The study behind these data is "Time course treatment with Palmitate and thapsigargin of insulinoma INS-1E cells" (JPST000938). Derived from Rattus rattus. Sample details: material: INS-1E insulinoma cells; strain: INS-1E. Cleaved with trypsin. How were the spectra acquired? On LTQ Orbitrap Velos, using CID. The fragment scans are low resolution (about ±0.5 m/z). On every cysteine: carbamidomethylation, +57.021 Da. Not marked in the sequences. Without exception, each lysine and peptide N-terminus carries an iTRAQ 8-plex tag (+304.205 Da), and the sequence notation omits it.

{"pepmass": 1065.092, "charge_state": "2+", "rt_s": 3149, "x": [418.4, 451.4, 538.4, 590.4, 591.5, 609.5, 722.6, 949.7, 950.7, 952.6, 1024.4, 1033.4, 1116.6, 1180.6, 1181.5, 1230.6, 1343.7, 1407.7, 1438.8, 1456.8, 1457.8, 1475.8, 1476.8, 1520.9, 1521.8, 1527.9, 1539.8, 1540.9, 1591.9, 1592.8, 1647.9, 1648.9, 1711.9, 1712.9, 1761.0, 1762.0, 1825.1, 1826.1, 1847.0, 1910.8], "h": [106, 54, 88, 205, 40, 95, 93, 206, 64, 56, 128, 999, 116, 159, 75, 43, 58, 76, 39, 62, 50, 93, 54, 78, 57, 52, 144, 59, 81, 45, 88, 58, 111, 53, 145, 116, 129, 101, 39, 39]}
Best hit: IGN[Deamidated]TGGM[Oxidation]LDNILASK
Confidence in the match: 98%
Modifications: deamidation on N3 and oxidation on M7 | Elemental formula: C77[13C]14H157N23[15N]2O30S | Calculated monoisotopic mass: 2128.1659 Da | Intensity explained: 43% | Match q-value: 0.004 | Order not shown by the fragments: G2-N3, G5-M7, L8-D9, N10-I11
Assignments:
ion	m/z
b1	418.4
y1	451.4
y2	538.4
b3	590.4
y3	609.5
y4	722.6
y6	949.7
y6 iso1	950.7
b7	952.6
b9	1180.6
b9 iso1	1181.5
b11	1407.7
y11	1438.8
b12	1520.9
y12	1539.8
y12 iso1	1540.9
b13	1591.9
b13 iso1	1592.8
y14	1711.9
y14 iso1	1712.9